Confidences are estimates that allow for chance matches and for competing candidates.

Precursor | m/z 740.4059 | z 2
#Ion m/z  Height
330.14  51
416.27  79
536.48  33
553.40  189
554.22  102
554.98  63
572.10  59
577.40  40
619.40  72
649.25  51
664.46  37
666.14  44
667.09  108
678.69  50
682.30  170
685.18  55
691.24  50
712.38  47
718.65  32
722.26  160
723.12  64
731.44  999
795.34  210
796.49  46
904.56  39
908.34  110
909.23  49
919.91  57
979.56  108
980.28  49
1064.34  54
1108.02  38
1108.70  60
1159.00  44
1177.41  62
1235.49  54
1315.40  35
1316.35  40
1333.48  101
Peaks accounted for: 416.27: y4, 553.40: y5, 572.10: b5, 619.40: y11++, 682.30: y6, 685.18: b6, 731.44: parent-H2O++, 795.34: y7, 796.49: y7 isotope, 908.34: y8, 979.56: y9, 1064.34: b9, 1108.70: y10, 1177.41: b10, 1333.48: b12
Shortlist: {"EIEEALLEHLGVK": "near certain, 99%"}
Elemental formula: C66H110N16O22
Explained intensity: 64%
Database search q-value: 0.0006
Neutral mass: 1478.797 Da

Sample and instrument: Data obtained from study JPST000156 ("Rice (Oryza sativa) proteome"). Material from Oryza sativa was analysed. Sample conditions: material: undifferentiated cultured cells; extract: tryptic digest. Digestion of the proteins employed trypsin. Spectra were acquired on LTQ Orbitrap. Fragments were measured at unit resolution, so match them within 0.5 m/z.